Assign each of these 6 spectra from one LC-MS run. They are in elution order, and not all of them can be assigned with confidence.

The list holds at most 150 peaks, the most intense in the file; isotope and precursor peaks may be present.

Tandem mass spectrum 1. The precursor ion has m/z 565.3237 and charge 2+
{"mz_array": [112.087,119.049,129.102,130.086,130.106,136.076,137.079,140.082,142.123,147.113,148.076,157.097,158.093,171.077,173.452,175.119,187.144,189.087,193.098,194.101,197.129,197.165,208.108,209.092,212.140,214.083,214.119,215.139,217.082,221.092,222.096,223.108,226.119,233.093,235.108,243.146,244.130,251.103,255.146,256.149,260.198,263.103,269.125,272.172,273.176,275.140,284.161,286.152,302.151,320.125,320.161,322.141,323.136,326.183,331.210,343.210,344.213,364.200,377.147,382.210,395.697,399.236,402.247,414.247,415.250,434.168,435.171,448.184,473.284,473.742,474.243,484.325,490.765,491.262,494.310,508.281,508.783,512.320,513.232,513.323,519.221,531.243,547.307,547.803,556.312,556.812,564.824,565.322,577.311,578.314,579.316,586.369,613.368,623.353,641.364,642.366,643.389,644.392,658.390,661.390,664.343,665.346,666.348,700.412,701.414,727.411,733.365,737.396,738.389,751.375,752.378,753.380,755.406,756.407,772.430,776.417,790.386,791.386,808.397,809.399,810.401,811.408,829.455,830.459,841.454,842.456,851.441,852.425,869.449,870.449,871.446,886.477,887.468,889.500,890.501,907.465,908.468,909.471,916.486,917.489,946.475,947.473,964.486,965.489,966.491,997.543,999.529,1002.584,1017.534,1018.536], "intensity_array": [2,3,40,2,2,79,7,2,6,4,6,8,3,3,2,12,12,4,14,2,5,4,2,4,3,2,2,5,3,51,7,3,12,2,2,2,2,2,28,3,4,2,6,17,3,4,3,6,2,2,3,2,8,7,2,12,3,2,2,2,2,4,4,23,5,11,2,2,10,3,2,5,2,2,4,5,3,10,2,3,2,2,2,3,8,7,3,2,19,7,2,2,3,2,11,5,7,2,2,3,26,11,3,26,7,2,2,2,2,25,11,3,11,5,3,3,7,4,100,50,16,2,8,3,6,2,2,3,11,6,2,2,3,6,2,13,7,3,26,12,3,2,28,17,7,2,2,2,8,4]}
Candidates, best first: unassigned
Neutral mass: 1128.633 Da
Some peaks fit a peptide that may have been co-isolated: YGVGSSYAAPR/2 at m/z 564.28, with y1 175.119, b2 221.092, y2 272.172, b3 320.161, y3 343.210, y4 414.247, y5 577.311, y6 664.343, y7 751.375, y8 808.397, y9 907.465, y10 964.486

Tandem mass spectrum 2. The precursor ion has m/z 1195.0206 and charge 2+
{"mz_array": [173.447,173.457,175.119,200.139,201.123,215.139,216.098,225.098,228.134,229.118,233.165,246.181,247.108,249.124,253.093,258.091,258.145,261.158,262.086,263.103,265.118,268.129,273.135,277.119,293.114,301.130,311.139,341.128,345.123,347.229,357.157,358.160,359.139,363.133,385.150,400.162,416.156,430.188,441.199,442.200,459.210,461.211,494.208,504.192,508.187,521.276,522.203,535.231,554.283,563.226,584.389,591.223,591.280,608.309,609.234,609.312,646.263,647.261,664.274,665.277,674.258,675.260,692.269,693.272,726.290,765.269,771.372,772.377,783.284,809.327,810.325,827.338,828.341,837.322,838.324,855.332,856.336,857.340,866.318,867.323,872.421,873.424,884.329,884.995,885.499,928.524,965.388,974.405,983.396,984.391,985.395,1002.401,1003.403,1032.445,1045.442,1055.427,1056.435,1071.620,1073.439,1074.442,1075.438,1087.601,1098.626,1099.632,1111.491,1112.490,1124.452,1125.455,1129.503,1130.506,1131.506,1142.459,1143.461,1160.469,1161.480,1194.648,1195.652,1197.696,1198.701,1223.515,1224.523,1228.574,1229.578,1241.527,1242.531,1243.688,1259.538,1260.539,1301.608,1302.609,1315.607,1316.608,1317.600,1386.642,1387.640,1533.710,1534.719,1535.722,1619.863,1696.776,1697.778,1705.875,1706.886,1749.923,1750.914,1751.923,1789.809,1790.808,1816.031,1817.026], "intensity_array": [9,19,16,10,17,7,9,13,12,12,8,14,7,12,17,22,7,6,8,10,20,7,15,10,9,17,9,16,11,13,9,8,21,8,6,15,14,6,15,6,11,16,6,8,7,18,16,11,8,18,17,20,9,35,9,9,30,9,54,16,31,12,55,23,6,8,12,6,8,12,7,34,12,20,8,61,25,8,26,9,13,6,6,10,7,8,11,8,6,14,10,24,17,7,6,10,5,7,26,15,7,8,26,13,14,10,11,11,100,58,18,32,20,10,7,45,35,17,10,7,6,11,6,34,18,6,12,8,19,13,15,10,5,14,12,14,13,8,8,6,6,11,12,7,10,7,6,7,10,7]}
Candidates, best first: no reliable match
Neutral mass: 2388.027 Da

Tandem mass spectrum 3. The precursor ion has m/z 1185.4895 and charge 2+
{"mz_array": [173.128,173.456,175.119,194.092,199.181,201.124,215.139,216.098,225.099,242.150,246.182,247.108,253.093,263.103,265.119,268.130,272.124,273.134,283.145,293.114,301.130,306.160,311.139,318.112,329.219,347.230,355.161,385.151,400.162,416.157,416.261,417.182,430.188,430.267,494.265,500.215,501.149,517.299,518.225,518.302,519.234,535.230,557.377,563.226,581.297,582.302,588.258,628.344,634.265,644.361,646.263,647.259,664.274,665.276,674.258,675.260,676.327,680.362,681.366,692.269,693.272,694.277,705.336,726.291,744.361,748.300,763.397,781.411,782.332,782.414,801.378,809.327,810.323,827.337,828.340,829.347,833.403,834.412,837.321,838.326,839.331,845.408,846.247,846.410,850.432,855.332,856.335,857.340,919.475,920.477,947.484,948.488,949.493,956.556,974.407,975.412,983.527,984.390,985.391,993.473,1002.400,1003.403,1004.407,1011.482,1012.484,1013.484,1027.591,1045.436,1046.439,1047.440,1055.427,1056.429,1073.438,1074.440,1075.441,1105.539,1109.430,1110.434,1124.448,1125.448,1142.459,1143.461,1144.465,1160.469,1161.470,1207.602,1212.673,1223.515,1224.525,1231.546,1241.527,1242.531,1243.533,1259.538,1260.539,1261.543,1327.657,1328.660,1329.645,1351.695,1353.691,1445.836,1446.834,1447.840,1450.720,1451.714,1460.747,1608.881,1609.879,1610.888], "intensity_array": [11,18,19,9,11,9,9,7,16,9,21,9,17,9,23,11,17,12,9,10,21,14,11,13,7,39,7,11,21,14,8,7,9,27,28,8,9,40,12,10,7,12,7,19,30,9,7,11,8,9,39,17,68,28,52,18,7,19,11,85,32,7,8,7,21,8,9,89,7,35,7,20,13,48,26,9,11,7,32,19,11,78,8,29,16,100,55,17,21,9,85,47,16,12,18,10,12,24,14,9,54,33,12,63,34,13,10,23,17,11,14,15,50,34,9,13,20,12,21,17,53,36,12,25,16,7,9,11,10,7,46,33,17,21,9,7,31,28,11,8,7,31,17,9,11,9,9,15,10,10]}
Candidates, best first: not identified
Neutral mass: 2368.964 Da

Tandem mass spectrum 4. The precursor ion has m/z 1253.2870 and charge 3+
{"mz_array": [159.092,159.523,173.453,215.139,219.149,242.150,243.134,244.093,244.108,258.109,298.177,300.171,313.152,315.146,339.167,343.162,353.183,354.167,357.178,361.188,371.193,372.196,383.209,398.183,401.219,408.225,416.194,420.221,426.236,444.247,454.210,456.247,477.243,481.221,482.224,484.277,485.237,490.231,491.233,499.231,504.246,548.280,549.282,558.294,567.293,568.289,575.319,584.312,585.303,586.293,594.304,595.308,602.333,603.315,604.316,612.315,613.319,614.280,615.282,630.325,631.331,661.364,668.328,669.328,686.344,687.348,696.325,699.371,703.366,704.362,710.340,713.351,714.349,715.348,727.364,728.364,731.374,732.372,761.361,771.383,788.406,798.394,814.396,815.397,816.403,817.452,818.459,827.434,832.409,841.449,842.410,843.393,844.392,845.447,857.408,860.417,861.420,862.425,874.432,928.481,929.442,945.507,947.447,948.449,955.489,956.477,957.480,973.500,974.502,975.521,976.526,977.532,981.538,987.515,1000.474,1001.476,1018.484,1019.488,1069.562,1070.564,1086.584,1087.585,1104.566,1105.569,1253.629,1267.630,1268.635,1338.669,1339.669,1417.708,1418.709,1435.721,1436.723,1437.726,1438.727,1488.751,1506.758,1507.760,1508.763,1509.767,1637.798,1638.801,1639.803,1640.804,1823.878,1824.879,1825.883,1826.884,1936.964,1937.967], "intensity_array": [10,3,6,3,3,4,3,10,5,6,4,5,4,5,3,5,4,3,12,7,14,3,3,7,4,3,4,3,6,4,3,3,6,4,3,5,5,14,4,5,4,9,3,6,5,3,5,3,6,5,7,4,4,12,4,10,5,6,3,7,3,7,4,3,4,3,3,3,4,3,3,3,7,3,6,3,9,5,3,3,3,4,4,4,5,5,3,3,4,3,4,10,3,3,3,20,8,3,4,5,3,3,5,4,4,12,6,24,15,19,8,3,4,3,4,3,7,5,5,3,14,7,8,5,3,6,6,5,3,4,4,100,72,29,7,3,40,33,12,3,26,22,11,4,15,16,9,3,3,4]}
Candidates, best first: unidentified
Neutral mass: 3756.839 Da

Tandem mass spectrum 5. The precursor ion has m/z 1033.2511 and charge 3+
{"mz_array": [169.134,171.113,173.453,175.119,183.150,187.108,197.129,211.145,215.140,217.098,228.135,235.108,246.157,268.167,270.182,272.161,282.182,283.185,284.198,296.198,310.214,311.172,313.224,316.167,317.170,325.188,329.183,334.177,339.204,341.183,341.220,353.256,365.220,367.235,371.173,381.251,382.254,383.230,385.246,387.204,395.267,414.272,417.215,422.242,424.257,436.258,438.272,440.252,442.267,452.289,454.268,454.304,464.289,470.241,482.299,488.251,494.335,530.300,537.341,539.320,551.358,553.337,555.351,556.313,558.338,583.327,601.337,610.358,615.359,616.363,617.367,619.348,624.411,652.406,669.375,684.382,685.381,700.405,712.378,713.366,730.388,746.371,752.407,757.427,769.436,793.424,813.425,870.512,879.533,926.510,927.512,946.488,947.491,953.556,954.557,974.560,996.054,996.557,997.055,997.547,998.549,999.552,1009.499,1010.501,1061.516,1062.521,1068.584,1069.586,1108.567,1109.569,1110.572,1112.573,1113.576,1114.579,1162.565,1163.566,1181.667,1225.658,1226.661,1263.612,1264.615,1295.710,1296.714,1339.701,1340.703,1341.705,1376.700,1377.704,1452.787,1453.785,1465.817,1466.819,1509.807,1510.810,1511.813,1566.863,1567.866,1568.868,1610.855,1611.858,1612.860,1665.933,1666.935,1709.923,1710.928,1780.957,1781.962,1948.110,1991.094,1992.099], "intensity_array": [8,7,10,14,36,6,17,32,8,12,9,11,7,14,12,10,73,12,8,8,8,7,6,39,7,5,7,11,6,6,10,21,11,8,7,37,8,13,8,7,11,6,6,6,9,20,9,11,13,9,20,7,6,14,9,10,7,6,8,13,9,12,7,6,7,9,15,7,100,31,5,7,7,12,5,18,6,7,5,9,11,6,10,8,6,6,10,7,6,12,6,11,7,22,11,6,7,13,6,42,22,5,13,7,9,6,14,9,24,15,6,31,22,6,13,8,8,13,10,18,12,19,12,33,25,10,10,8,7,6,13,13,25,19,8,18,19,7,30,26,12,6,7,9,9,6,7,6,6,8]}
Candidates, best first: unidentified
Neutral mass: 3096.731 Da

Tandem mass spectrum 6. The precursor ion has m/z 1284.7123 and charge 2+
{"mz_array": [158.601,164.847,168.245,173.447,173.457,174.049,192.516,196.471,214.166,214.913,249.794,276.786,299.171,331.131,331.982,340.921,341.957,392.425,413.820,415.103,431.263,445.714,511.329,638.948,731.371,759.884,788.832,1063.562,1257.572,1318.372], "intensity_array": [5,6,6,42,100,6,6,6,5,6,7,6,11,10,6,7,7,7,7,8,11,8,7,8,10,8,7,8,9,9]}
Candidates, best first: unidentified
Neutral mass: 2567.410 Da

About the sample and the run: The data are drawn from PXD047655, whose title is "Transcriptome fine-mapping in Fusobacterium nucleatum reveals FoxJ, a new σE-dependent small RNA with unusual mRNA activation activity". The sample was sourced from Fusobacterium nucleatum subsp. nucleatum ATCC 23726. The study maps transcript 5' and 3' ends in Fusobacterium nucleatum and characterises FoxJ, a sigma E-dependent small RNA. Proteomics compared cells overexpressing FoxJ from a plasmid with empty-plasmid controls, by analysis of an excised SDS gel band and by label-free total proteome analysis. Conditions of this sample: strain: ATCC 23726; material: cells; genome: NZ_CP028109.1. Proteins were digested with trypsin. Which instrument and fragmentation? Orbitrap Fusion and HCD.